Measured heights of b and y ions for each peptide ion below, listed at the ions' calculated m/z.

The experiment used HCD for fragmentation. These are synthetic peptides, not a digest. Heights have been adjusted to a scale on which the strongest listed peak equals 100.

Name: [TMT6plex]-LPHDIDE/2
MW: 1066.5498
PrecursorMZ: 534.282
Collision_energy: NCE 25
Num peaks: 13
148.060 4 y(1)
263.087 12 y(2)
343.254 6 b(1)
346.700 80 b(4)++
376.171 3 y(3)
403.242 83 b(5)++
460.756 100 b(6)++
491.198 4 y(4)
577.366 12 b(3)
628.257 2 y(5)
692.393 10 b(4)
725.310 4 y(6)
805.477 4 b(5)

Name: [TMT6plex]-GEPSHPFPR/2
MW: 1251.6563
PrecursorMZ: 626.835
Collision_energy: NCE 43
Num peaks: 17
175.119 31 y(1)
272.172 49 y(2)
287.192 35 b(1)
369.193 65 b(5)++
416.234 94 b(2)
417.719 6 b(6)++
419.240 7 y(3)
491.253 9 b(7)++
513.287 16 b(3)
516.293 63 y(4)
600.319 100 b(4)
653.352 14 y(5)
737.378 69 b(5)
740.384 5 y(6)
837.437 84 y(7)
966.479 4 y(8)
981.499 5 b(7)

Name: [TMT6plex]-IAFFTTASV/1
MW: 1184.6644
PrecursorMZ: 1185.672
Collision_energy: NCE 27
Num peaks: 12
343.254 44 b(1)
414.291 58 b(2)
478.251 2 y(5)
561.360 82 b(3)
625.319 2 y(6)
708.428 89 b(4)
772.388 2 y(7)
809.476 75 b(5)
843.425 3 y(8)
910.524 65 b(6)
981.561 100 b(7)
1068.593 65 b(8)

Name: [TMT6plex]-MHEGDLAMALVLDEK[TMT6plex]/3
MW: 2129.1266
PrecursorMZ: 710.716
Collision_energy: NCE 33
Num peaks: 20
376.276 15 y(1)
400.184 27 b(5)++
456.726 35 b(6)++
492.245 100 b(7)++
498.270 3 b(2)
505.318 23 y(2)
557.765 45 b(8)++
593.283 45 b(9)++
620.345 35 y(3)
649.825 5 b(10)++
733.429 40 y(4)
799.361 8 b(5)
832.498 17 y(5)
912.445 3 b(6)
945.582 6 y(6)
983.482 11 b(7)
1016.619 3 y(7)
1114.522 4 b(8)
1185.559 6 b(9)
1298.643 2 b(10)

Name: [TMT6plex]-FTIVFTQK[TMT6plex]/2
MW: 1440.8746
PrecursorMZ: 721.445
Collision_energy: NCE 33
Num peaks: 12
376.276 100 y(1)
377.239 56 b(1)
478.286 48 b(2)
504.334 33 y(2)
591.370 66 b(3)
605.382 44 y(3)
690.439 75 b(4)
752.450 44 y(4)
837.507 22 b(5)
851.519 38 y(5)
938.555 14 b(6)
1065.651 11 y(7)

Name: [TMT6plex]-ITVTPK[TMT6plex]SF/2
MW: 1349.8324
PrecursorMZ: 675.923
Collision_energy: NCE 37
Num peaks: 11
343.254 34 b(1)
444.302 30 b(2)
543.370 28 b(3)
549.868 11 b(6)++
593.384 8 b(7)++
610.376 4 y(3)
644.418 46 b(4)
707.429 100 y(4)
808.477 37 y(5)
907.545 14 y(6)
1008.593 40 y(7)

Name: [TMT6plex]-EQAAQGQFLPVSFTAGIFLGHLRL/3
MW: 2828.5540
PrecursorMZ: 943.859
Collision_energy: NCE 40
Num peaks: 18
359.213 10 b(1)
487.271 30 b(2)
558.308 74 b(3)
595.367 15 y(5)
629.346 88 b(4)
708.452 11 y(6)
757.404 45 b(5)
814.426 28 b(6)
855.520 17 y(7)
942.484 100 b(7)
944.546 16 y(17)++
1025.625 18 y(9)
1089.553 38 b(8)
1096.663 25 y(10)
1197.710 22 y(11)
1202.637 22 b(9)
1431.811 17 y(13)
1627.932 28 y(15)